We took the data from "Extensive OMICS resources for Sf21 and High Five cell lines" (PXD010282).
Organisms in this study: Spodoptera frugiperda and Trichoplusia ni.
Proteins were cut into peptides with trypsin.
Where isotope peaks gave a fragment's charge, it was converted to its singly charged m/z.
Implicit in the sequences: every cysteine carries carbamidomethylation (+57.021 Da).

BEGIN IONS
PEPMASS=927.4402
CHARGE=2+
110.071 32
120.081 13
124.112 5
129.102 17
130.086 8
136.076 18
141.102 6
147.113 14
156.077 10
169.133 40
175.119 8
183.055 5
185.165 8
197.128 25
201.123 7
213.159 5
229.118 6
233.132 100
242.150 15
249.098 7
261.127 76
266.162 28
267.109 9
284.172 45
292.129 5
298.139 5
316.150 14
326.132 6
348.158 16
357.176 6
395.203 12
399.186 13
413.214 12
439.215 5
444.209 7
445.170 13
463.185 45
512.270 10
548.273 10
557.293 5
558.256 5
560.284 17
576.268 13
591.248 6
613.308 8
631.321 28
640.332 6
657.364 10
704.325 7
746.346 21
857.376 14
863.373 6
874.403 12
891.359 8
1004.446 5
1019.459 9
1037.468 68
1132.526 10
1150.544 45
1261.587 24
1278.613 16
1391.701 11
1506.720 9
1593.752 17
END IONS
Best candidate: M[Oxidation]LSDLQIYQDAFEHK 99%
Mods: oxidation on M1
Calculated monoisotopic mass: 1852.8666 Da
Bonds covered: 13 of 14
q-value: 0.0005
Observed mass: 1852.866 Da
Stretches of unproven order: M1-L2
Peak annotations: 233.132 [a2]; 261.127 [b2]; 1037.468 [y8]; 463.185 [b4]; 1150.544 [y9]; 284.172 [y2]; 110.071 [immonium H]; 631.321 [y5]; 266.162 [y2-18]; 197.128 [b2-64]; 1261.587 [y10-17]; 746.346 [y6]; 136.076 [immonium Y]; 1593.752 [y13]; 560.284 [y4]; 129.102 [y1-18]; 1278.613 [y10]; 348.158 [b3]; 242.150 [LQ internal]; 316.150 [LSD internal]; 857.376 [y7-17]; 147.113 [y1]; 399.186 [b4-64]; 576.268 [b5]; 120.081 [immonium F]; 445.170 [b4-18]; 395.203 [y3-18]; 413.214 [y3]; 874.403 [y7]; 1391.701 [y11]; 512.270 [b5-64]; 548.273 [a5]; 267.109 [EH internal]; 1019.459 [y8-18]; 1506.720 [y12]; 613.308 [y5-18]; 130.086 [y1-17]; 444.209 [SDLQ internal]; 201.123 [LS internal]; 249.098 [EH-18 internal]; 704.325 [b6]; 640.332 [b6-64]; 357.176 [DLQ internal]; 229.118 [DL internal]; 298.139 [LSD-18 internal]; 558.256 [b5-18]; 292.129 [YQ internal]